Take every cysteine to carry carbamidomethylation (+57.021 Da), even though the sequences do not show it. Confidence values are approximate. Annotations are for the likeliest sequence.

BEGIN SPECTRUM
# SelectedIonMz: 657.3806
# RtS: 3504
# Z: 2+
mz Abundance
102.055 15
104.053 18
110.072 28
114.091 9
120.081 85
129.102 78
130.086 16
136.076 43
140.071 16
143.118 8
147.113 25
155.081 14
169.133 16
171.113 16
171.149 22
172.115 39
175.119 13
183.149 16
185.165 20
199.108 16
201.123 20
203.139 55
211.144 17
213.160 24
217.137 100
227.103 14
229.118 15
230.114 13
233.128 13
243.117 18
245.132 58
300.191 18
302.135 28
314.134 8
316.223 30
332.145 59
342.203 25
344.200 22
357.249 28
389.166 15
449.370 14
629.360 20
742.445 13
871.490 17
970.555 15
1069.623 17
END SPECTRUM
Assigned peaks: 147.113 (y1), 357.249 (y3), 629.360 (y6), 742.445 (y7), 871.490 (y8), 970.555 (y9), 1069.623 (y10), 245.132 (b2), 344.200 (b3), 129.102 (y1-18), 130.086 (y1-17), 217.137 (a2), 342.203 (internal-VEL), 102.055 (imm E), 104.053 (imm M)
Assignment: MIVVELGTNPLK (high)
Calculated mass: 1312.7425 Da
Precursor error: +3.2 ppm
Explained intensity: 39%
Bond coverage: 7 of 11
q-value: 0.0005
From protein: Decorin (DCN, O46542)
Organism: Equus caballus
Precursor neutral mass: 1312.747 Da
Stretches of unproven order: M1-I2, G7-N9, P10-L11

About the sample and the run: Sampled organism(s): Equus caballus. Recorded for this sample: material: synovial fluid; extract: ProteoMiner depleted. Cleaved with trypsin. MS used: Q Exactive.